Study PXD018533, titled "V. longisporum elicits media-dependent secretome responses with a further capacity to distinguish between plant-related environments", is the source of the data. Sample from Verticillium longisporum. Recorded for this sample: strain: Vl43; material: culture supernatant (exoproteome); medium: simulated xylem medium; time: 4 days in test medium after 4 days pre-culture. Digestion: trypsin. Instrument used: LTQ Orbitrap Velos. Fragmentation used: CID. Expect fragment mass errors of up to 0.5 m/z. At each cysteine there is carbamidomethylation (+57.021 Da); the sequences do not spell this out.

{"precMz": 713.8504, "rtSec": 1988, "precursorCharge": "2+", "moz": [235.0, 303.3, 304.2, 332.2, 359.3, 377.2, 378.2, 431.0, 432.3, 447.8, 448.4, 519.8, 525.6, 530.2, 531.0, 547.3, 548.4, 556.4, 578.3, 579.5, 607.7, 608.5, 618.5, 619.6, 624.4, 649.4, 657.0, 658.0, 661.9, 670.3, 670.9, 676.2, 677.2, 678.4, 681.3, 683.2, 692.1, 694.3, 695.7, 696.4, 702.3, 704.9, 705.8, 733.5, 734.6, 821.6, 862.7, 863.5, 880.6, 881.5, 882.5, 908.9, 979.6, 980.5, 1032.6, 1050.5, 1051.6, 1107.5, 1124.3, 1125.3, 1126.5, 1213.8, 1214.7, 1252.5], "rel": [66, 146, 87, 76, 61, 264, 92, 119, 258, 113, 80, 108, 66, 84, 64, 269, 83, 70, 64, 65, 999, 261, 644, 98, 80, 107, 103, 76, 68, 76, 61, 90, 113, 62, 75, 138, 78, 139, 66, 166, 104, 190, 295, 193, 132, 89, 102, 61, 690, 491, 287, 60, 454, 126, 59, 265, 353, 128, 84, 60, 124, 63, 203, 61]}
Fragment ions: 303.3 is y2 +KR, 432.3 is y3 +E, 618.5 is y5 +AD, 733.5 is y6 +D, 880.6 is y7 +F, 979.6 is y8 +V, 1050.5 is y9 +A, 1213.8 is y10 +Y, 607.7 is y10++, 657.0 is y11++ +V, 377.2 is b3 +NVY, 448.4 is b4 +A, 694.3 is b6 +VF, 1252.5 is b11, 1032.6 is y9-H2O, 359.3 is b3-H2O, 1107.5 is b10-NH3, 530.2 is b5-NH3 or y4-NH3, 547.3 is y4 or b5, 704.9 is parent-H2O++, 378.2 is b3 isotope, 619.6 is y5 isotope, 881.5 is y7 isotope, 980.5 is y8 isotope
Peptide call: NVYAVFDADEKR
Posterior probability: 99%
Molecular formula: C63H95N17O21; Monoisotopic mass: 1425.6888 Da; Precursor error: -1.8 ppm; Matched intensity: 57%; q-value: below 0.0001; Order taken from the database: A8-D9